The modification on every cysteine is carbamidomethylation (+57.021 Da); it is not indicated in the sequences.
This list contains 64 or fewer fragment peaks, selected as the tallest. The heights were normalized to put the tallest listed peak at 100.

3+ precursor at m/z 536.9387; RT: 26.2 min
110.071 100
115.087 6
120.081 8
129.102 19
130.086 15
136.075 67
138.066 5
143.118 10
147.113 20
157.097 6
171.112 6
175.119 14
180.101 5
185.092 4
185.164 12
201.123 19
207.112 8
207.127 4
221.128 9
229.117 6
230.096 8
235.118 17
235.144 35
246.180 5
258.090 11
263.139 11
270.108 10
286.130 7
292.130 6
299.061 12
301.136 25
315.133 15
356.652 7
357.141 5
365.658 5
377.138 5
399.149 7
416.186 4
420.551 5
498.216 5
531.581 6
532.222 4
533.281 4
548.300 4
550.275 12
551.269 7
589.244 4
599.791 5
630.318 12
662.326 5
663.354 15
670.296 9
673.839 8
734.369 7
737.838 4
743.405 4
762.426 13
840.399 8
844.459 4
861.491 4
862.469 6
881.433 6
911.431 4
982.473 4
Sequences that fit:
#1 VYSPGDEVVLSCKR (confident)
Modifications: only the fixed ones
Chemical formula: C69H113N19O23S
Monoisotopic mass: 1607.7977 Da
Share of listed intensity explained: 32%
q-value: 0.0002
Protein match: Beta-2-glycoprotein 1 (APOH, C0H7U1)
Taxon: Salmo salar
Order not shown by the fragments: V1-Y2, P4-E7, S11-K13
Ions assigned: 136.075 = Imm-Y, 175.119 = y1, 235.144 = a2, 263.139 = b2, 270.108 = int. PGD, 357.141 = int. SPGD, 399.149 = int. PGDE, 420.551 = y11+++, 498.216 = int. PGDEV, 550.275 = y4, 630.318 = y11++, 663.354 = y5, 673.839 = y12++, 762.426 = y6, 844.459 = y7-NH3, 861.491 = y7

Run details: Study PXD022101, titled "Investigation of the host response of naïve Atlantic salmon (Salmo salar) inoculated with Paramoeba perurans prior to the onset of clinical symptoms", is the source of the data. Sample species: Salmo salar. Proteins were digested with trypsin. Tandem mass spectra were obtained on Q Exactive by means of HCD fragmentation.